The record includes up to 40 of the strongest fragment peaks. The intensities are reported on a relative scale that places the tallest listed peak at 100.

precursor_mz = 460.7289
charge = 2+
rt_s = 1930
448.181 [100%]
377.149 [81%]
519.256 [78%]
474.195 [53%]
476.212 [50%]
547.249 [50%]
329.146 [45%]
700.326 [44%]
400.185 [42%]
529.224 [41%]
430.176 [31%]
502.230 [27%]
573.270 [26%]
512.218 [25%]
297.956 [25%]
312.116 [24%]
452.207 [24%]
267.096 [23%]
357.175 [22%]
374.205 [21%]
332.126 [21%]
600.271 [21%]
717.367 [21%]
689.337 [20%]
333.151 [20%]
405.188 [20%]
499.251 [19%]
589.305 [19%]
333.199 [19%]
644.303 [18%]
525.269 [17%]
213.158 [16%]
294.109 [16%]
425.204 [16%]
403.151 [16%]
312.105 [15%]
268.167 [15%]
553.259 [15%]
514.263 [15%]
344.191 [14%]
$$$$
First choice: AFNDVLGAN
How sure: 95%
Lower-ranked matches: none
Molecular formula: C40H61N11O14; Mass error: +3.6 ppm; Cleavages seen: 4 of 8; From protein: Uncharacterized protein (BruAb1_1666, Q57BJ9); Protein positions: 457-465; Organism: Brucella abortus
Identified fragments: 329.146 (int(NDV)), 333.151 (b3), 357.175 (y4-NH3), 374.205 (y4), 430.176 (b4-H2O), 448.181 (b4), 452.207 (precursor-NH3++), 476.212 (int(FNDV)), 519.256 (a5), 547.249 (b5), 700.326 (b7-NH3), 717.367 (b7)

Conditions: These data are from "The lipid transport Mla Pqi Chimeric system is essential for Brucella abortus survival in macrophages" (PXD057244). Source organism: Brucella abortus. The proteins underwent trypsin digestion. Spectra from timsTOF Pro.